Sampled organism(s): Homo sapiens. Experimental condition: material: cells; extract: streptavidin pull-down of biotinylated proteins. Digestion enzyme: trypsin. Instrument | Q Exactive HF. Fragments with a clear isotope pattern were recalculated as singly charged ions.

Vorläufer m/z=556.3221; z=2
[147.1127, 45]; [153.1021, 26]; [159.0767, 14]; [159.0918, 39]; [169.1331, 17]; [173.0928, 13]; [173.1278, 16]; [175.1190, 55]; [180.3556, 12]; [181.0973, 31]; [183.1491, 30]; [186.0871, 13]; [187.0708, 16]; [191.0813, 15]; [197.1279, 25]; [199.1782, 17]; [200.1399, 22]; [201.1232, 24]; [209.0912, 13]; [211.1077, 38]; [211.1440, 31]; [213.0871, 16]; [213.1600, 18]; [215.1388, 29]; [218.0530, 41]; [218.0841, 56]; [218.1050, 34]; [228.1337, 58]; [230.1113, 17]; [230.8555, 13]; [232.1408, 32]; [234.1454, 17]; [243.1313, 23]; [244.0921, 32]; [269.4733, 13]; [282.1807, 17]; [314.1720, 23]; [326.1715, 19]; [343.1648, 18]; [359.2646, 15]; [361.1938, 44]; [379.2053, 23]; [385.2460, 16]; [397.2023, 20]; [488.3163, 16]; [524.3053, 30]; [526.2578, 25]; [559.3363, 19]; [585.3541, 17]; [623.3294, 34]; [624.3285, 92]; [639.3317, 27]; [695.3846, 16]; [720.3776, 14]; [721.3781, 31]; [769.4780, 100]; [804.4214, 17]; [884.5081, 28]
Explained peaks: 147.1127 [y(1)], 359.2646 [y(3)], 488.3163 [y(4)], 559.3363 [y(5)], 769.4780 [y(7)], 385.2460 [y(7)^2], 884.5081 [y(8)], 228.1337 [b(2)], 343.1648 [b(3)], 624.3285 [b(6)], 211.1077 [b(2)-NH3], 200.1399 [a(2)], 282.1807 [PLA internal], 314.1720 [LAE internal], 326.1715 [DPL internal], 524.3053 [PLAEL internal]
Potential peptides:
#1 VQDPLAELVK 99%
Modified residues: none
Formula: C50H86N12O16
Monoisotopic mass: 1110.6285 Da
Cleavages seen: 6 of 9
Protein: S1 RNA-binding domain-containing protein 1 (SRBD1, Q8N5C6)
Residues: 662-671
Protein's organism: Homo sapiens
Measured neutral mass: 1110.630 Da